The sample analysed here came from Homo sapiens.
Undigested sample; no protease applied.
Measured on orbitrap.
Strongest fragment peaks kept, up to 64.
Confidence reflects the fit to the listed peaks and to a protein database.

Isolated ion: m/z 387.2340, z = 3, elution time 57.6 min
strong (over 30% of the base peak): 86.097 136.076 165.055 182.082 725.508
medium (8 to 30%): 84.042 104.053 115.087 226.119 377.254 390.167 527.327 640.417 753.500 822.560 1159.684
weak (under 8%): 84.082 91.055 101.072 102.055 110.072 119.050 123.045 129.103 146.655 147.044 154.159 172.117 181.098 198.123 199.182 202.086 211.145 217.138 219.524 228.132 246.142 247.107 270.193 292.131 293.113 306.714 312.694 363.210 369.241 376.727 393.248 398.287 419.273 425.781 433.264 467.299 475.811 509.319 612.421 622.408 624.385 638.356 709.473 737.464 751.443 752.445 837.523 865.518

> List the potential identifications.
RIKEILPQY
Confidence: secure, 99%

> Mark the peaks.
84.082,immonium K-NH3
86.097,immonium L/I
101.072,immonium Q
102.055,immonium E
136.076,immonium Y
182.082,y1
198.123,int. PQ-CO
211.145,int. LP
226.119,int. PQ
270.193,b2
292.131,y2-H2O
293.113,y2-NH3
377.254,b6 2+
390.167,y3-NH3
398.287,b3
425.781,b7 2+
509.319,b4-H2O
527.327,b4
612.421,a5
622.408,b5-H2O
640.417,b5
725.508,a6
753.500,b6
1159.684,parent

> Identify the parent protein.
Ribonuclease SLFN12 (SLFN12, Q8IYM2), residues 217 to 225.

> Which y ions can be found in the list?
y1.

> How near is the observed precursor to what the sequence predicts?
The mass error is +3.5 ppm, as the calculated m/z is 387.2326.